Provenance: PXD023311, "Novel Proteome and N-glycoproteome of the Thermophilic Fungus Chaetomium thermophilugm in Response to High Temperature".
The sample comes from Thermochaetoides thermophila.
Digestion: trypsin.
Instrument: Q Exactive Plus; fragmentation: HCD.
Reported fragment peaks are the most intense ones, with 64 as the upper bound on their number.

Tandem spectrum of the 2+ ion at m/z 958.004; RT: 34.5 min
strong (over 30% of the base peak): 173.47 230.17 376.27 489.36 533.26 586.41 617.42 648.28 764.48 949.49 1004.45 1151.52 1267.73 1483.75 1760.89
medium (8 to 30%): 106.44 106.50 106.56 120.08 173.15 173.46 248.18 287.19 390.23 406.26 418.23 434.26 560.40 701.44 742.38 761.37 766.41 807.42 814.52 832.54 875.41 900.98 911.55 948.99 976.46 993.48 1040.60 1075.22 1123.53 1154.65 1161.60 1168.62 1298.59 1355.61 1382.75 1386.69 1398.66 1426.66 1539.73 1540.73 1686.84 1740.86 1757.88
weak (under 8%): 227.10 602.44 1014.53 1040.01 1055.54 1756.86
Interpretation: [TMT6plex]-GMDDLNEFFGALK[TMT6plex], high
Modifications: a TMT 6/10/11-plex tag on the N-terminus and a TMT 6/10/11-plex tag on K13; Theoretical neutral mass: 1913.9963 Da; Intensity explained: 66%; Bond coverage: 12 of 12; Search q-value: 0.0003; Protein match: C2H2-type domain-containing protein (CTHT_0025430, G0S5Z1); Observed mass: 1913.993 Da
Explained peaks: imm F 120.08, cleaved tag 230.17, b1 287.19, y1 376.27, a2 390.23, b2 418.23, y2 489.36, b3 533.26, y3 560.40, y4 617.42, b4 648.28, b5 761.37, y5 764.48, b6 875.41, y6 911.55, parent-H2O++ 948.99, parent-NH3++ 949.49, a7 976.46, b7 1004.45, y7 1040.60, a8 1123.53, b8 1151.52, y8 1154.65, y9 1267.73, b9 1298.59, b10 1355.61, y10 1382.75, b11 1426.66, b12 1539.73, b12 M+1 1540.73